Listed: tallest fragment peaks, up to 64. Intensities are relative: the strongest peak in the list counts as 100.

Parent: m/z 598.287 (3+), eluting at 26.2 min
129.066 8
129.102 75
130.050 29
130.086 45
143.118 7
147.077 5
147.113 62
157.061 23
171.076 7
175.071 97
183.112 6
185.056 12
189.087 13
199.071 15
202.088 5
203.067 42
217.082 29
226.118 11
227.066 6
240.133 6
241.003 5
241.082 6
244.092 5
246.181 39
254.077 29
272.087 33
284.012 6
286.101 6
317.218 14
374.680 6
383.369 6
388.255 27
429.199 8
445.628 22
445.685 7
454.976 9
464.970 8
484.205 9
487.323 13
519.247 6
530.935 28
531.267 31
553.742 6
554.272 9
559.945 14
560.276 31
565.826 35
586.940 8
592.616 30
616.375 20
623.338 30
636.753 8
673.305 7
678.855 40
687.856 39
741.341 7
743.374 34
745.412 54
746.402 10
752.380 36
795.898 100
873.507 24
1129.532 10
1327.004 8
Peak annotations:
* 147.11 = y1 +K
* 246.18 = y2 +V
* 317.22 = y3 +A
* 388.26 = y4 +A
* 487.32 = y5 +V
* 745.41 = y7 +EE
* 873.51 = y8 +K
* 565.83 = y10^2 +KE
* 623.34 = y11^2 +D
* 687.86 = y12^2 +E
* 752.38 = y13^2 +E
* 795.90 = y14^2 +S
* 530.94 = y14^3
* 559.95 = y15^3 +S
* 203.07 = b2 +DS
* 129.10 = y1-H2O
* 130.09 = y1-NH3
* 678.86 = y12-H2O^2
* 743.37 = y13-H2O^2
* 185.06 = b2-H2O
* 272.09 = b3-H2O
* 175.07 = a2
* 592.62 = parent-NH3^3
* 189.09 = int. SE-CO
* 199.07 = int. SE-H2O
* 217.08 = int. SE
* 429.20 = int. EEVA
* 531.27 = y14^3 13C
Possible peptides:
1) DSSEEDKEKEEVAAVK - 0.99
Molecular formula: C73H121N19O33
Theoretical neutral mass: 1791.8374 Da
Precursor neutral mass: 1791.839 Da

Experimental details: The sample is from Homo sapiens. The experiment used HCD for fragmentation.